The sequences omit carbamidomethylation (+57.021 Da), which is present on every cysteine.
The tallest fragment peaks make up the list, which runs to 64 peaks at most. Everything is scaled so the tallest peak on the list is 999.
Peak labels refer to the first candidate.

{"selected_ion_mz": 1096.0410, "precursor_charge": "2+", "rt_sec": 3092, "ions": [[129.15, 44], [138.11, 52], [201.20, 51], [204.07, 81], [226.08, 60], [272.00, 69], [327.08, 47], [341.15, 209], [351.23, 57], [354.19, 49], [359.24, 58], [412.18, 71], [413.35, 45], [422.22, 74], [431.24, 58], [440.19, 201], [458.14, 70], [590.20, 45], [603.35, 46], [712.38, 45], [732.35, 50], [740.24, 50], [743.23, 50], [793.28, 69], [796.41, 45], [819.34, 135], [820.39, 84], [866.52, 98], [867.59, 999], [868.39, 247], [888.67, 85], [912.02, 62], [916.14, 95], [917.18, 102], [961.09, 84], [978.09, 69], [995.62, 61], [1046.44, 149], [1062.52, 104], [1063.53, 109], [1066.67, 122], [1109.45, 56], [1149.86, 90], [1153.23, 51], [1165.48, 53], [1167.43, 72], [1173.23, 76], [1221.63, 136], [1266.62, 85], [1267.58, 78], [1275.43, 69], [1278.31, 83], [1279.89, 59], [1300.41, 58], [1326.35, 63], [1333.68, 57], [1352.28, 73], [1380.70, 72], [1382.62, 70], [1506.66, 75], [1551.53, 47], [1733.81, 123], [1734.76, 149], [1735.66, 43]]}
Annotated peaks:
431.24,y4
603.35,y6 +TA
732.35,y7 +E
819.34,y8 +S
1062.52,y11 +SGV
1266.62,y13 +GF
1380.70,y14 +N
1733.81,y17 +PQQ
867.59,y17^2+
917.18,y18^2+ +V
201.20,b2 +SL
272.00,b3 +A
359.24,b4 +S
458.14,b5 +V
341.15,b4-H2O
440.19,b5-H2O
793.28,b8-H2O
820.39,y8 M+1
1267.58,y13 M+1
1734.76,y17 M+1
Likeliest peptide: SLASVPQQNGFSGVSETAGAQR
Conf.: 99%
Not ruled out: none found
Mods: none; Molecular formula: C91H147N29O34; Calculated mass: 2190.0665 Da; Precursor error: +0.4 ppm; Cleavages seen: 11 of 21; From protein: Synaptopodin-2 (Synpo2, Q91YE8); Protein positions: 552-573; Precursor neutral mass: 2190.067 Da

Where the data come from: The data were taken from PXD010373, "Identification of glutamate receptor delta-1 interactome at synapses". Sample from Mus musculus. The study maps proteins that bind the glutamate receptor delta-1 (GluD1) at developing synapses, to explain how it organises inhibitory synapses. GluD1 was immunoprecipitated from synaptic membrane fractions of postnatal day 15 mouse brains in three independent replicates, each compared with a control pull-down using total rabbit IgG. Experimental condition: strain: Swiss; material: brain synaptic membrane fraction; time: postnatal day 15; extract: immunoprecipitation, on-bead tryptic digest. Protein digestion was performed with trypsin. Peptides were fragmented with HCD and the spectra were recorded on Orbitrap Fusion Lumos. Fragment m/z values are accurate only to about 0.5.